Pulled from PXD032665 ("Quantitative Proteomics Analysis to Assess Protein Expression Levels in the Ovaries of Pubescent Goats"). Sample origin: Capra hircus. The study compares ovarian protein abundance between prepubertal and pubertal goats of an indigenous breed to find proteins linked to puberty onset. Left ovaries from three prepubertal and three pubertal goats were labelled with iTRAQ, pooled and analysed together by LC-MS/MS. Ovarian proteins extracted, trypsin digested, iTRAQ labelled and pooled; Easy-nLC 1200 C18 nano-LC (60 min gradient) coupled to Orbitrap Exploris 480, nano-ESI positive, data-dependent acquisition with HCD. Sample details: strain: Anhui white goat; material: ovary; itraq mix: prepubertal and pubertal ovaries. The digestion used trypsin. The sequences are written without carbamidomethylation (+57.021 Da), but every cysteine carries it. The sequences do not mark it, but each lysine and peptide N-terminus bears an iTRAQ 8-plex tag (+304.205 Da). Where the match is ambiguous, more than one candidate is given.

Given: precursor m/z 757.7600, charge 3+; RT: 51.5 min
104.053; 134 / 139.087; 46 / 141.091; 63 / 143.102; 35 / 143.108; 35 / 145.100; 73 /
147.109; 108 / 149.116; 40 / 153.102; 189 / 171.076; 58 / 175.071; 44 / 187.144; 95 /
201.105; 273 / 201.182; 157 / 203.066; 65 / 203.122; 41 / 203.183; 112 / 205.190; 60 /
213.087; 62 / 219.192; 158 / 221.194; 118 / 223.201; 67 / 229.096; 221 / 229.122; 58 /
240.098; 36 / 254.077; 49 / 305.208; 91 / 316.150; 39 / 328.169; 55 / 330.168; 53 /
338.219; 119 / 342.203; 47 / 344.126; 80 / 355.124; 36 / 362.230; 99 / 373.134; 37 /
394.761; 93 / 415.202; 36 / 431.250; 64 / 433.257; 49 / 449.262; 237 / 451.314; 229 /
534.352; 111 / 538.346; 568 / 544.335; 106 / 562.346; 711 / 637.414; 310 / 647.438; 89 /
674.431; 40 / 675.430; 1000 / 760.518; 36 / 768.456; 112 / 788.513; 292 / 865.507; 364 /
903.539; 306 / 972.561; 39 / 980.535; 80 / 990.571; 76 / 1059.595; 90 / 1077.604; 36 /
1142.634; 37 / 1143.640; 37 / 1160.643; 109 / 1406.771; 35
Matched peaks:
675.430 b4
562.346 b3
538.346 y2
865.507 y5
637.414 y3
903.539 b6
788.513 b5
449.262 b2
451.314 y1
104.053 immonium M
768.456 y4
534.352 a3
1160.643 b9-H2O
544.335 b3-H2O
362.230 b1
1059.595 b8-H2O
647.438 a4
344.126 DPM internal
980.535 y6
990.571 b7
203.066 DS internal
431.250 b2-H2O
213.087 DP internal
328.169 PMV internal
433.257 y5++
342.203 LID internal
175.071 SS internal
972.561 b7-H2O
316.150 IDS internal
1077.604 b8
760.518 a5
1406.771 b11
Putative peptide: GSLLIDSSTIDPMVSK
ID confidence: high, 99%
Modifications: only the fixed ones
Mass error: -3.1 ppm
Backbone bonds with an ion: 14 of 15
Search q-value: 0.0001
Precursor neutral mass: 2270.258 Da
Residues whose order the peaks leave open: T9-I10